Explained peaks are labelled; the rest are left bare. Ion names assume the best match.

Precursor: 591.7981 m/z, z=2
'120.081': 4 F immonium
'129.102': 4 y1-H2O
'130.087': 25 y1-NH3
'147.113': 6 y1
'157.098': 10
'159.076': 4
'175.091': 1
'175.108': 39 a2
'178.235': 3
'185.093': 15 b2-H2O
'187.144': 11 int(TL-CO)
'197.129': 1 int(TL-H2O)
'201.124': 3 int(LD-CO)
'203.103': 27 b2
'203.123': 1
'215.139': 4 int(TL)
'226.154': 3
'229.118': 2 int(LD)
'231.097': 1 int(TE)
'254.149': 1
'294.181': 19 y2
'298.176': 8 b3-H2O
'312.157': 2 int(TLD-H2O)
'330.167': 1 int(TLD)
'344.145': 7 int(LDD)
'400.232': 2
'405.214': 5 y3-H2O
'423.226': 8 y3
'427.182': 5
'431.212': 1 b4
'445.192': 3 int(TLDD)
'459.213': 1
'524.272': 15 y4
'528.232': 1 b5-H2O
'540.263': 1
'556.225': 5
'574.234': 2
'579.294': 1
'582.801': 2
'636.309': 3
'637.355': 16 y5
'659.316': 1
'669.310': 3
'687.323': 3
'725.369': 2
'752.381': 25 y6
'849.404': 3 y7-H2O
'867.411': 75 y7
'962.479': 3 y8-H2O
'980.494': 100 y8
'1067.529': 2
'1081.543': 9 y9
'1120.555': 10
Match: TTLDDLTEFK 0.99
PTMs: none | Error: +0.1 ppm | Bonds covered: 9 of 9 | Protein: Uncharacterized protein LOC113505106 (LOC113505106, A0A7E5WT14)

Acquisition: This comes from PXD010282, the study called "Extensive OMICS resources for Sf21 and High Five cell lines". Species in the dataset: Spodoptera frugiperda and Trichoplusia ni. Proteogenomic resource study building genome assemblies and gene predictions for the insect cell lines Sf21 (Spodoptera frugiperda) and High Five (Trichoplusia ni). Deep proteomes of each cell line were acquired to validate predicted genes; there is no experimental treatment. Recorded for this sample: strain: High Five; material: cells; extract: tryptic peptides, high pH reversed-phase prefractionated; method: MaxQuant Andromeda peak list, HCD FTMS. The proteins were cleaved with trypsin. Multiply charged fragments may be listed at their singly charged m/z, since the data were charge-deconvoluted.